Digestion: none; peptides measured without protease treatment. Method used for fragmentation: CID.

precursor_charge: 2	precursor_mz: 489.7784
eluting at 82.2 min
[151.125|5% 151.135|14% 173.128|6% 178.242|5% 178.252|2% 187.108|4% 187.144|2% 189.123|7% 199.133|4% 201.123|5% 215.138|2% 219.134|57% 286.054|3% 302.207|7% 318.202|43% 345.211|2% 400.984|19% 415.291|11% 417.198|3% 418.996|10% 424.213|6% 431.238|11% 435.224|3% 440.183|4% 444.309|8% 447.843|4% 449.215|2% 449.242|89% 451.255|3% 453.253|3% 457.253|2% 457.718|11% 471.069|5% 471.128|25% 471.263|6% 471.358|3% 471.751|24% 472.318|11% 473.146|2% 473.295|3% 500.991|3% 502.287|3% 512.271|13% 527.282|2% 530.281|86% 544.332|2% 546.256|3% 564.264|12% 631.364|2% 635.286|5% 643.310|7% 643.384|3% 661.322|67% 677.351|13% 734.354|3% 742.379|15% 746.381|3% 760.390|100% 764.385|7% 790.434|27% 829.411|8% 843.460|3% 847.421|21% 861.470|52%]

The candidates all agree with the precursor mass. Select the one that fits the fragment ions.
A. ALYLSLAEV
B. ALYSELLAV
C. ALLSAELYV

B fits best. Ion matches (b and y): 2 for A, 10 for B and 1 for C.

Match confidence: high, 95%
Peak annotations: 189.123 [y2]; 302.207 [y3]; 415.291 [y4]; 544.332 [y5]; 631.364 [y6]; 435.224 [b4]; 564.264 [b5]; 677.351 [b6]; 790.434 [b7]; 861.470 [b8]; 546.256 [b5-H2O]; 843.460 [b8-H2O]
Probably co-isolated: TLSDIMVSL (2+), giving 215.138 [b2]; 219.134 [y2]; 318.202 [y3]; 417.198 [b4]; 449.242 [y4]; 530.281 [b5]; 661.322 [b6]; 760.390 [b7]; 764.385 [y7]; 847.421 [b8]